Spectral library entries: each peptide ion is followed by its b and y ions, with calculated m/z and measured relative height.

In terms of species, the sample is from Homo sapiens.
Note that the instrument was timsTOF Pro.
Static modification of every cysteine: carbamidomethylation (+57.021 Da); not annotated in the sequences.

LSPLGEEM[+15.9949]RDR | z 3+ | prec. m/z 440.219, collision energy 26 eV
361.666[100] y5(2+)
454.698[80] y7(2+)
511.240[87] y8(2+)
559.767[74] y9(2+)
603.283[84] y10(2+)
722.325[51] y5
908.389[39] y7

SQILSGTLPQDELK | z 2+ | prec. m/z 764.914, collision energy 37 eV
216.098[100] b2
329.182[37] b3
389.239[73] y3
442.266[65] b4
504.266[59] y4
529.298[57] b5
586.320[59] b6
687.367[87] b7
729.378[94] y6
800.451[47] b8
842.462[88] y7
943.509[79] y8
1000.531[61] y9
1087.563[34] y10
1200.647[66] y11
1313.731[16] y12

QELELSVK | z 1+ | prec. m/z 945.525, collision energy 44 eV
333.213[70] y3
446.297[72] y4
500.235[100] b4
613.319[52] b5
700.351[89] b6

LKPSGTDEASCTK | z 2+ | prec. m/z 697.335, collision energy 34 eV
495.223[36] y4
566.260[100] y5
695.303[59] y6
810.330[7] y7
968.399[65] y9
1055.431[52] y10
1152.484[34] y11

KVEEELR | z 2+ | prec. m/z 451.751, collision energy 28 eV
288.203[39] y2
417.246[49] y3
546.288[61] y4
675.331[96] y5
774.399[100] y6

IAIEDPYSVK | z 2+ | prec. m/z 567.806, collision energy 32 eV
333.213[100] y3
496.277[50] y4
593.329[49] y5
708.356[41] y6
837.399[65] y7
950.483[73] y8
1021.520[82] y9

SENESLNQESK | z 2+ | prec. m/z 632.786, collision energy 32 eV
331.125[67] b3
363.187[93] y3
605.289[19] y5
718.373[100] y6
805.405[89] y7
934.448[73] y8
1048.491[75] y9

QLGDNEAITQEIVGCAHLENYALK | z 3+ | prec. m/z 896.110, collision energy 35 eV
529.785[80] y9(2+)
608.340[74] y5
609.800[78] y10(2+)
687.845[44] y12(2+)
737.383[41] y6
744.387[100] y13(2+)
808.909[55] y14(2+)
872.938[50] y15(2+)
923.462[55] y16(2+)
980.004[57] y17(2+)
987.526[32] y8
1015.522[24] y18(2+)
1223.089[45] y22(2+)
1279.631[32] y23(2+)

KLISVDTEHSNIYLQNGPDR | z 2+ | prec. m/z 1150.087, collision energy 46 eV
444.220[64] y4
558.263[100] y5
686.322[79] y6
757.445[79] b7
799.406[69] y7
886.488[53] b8
962.469[53] y8
1023.547[52] b9
1110.579[49] b10
1413.687[48] y12

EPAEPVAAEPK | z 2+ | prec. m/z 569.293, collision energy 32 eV
298.140[45] b3
373.208[18] y3
444.245[24] y4
515.282[70] y5
614.351[30] y6
694.341[39] b7
711.404[100] y7
765.378[64] b8
840.446[28] y8
911.483[17] y9

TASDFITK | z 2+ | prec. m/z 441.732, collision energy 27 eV
248.160[15] y2
361.245[21] y3
375.151[11] b4
508.313[18] y4
522.219[10] b5
623.340[14] y5
635.304[8] b6
710.372[100] y6
781.409[21] y7

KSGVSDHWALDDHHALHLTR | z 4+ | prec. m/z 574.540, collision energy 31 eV
276.167[43] y2
355.719[61] y6(2+)
356.175[47] b7(2+)
389.251[38] y3
459.256[32] b5
484.733[38] b9(2+)
492.778[38] y8(2+)
526.310[41] y4
550.291[9] y9(2+)
574.283[61] b6
598.788[44] b11(2+)
639.394[100] y5
664.347[37] y11(2+)
699.865[46] y12(2+)
710.431[91] y6
711.342[50] b7
792.905[52] y13(2+)
847.490[38] y7
918.948[39] y15(2+)
984.549[23] y8
1214.603[38] y10

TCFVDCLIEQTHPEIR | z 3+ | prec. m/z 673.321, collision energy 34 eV
262.086[28] b2
409.154[36] b3
505.257[35] y8(2+)
514.298[88] y4
561.799[46] y9(2+)
618.341[54] y10(2+)
651.357[24] y5
698.356[9] y11(2+)
752.405[66] y6
755.870[77] y12(2+)
805.404[39] y13(2+)
878.938[100] y14(2+)
880.464[24] y7
896.364[19] b7
1009.448[25] b8
1009.506[22] y8
1122.590[42] y9
1235.674[12] y10
1510.732[8] y12

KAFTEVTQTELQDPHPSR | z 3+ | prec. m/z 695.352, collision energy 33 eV
262.151[36] y2
359.204[55] y3
496.263[100] y4
590.291[70] y10(2+)
593.315[58] y5
708.342[32] y6
836.401[67] y7
978.477[65] y17(2+)
1078.528[64] y9
1179.575[47] y10
1491.733[29] b13